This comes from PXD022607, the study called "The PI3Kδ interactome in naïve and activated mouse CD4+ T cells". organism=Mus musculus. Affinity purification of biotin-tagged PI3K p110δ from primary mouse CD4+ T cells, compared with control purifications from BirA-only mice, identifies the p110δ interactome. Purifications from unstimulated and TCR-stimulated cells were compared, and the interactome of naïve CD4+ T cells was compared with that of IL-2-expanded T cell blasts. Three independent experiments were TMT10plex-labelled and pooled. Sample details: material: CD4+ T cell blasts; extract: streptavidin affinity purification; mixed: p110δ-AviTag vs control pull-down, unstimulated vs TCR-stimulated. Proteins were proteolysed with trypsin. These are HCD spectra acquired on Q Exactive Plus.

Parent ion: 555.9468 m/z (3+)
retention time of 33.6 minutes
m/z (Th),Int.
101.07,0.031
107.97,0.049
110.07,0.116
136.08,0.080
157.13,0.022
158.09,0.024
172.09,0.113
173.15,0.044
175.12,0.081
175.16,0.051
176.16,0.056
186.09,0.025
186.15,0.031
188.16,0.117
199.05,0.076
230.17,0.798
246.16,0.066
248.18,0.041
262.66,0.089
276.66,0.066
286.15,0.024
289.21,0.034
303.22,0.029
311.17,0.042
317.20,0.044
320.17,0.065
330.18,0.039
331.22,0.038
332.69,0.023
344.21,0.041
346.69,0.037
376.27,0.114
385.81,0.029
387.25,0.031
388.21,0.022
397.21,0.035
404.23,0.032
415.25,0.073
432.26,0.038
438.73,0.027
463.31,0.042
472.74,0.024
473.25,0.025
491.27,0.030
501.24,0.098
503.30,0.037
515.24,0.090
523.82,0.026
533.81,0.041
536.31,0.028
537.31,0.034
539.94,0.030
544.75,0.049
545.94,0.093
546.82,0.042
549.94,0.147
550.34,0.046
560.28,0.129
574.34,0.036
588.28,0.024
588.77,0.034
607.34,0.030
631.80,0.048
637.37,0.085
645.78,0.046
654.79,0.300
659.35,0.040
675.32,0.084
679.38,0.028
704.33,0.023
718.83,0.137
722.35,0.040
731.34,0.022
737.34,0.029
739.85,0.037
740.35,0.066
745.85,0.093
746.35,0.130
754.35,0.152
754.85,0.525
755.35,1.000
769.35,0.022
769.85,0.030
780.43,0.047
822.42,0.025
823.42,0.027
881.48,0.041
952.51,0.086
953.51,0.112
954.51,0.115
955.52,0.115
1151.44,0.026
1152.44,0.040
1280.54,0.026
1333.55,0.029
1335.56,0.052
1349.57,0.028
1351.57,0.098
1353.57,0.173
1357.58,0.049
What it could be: {"[+229.1629]-SSSSGSVGESSSK[+229.1629] with a sodium ion in place of a proton (+21.982 Da) (unlocalised)": "40%"}
Neutral mass: 1664.819 Da
Identified fragments: {"intact tag": 230.17, "a1": 289.21, "b1": 317.20, "y1": 376.27, "b2": 404.23, "y2": 463.31, "y7^2": 472.74, "y7^2+i": 473.25, "b3": 491.27, "parent-18^3": 549.94, "y3": 550.34, "y11^2": 631.80, "y4": 637.37, "y12^2": 675.32, "b6-18": 704.33, "b6": 722.35}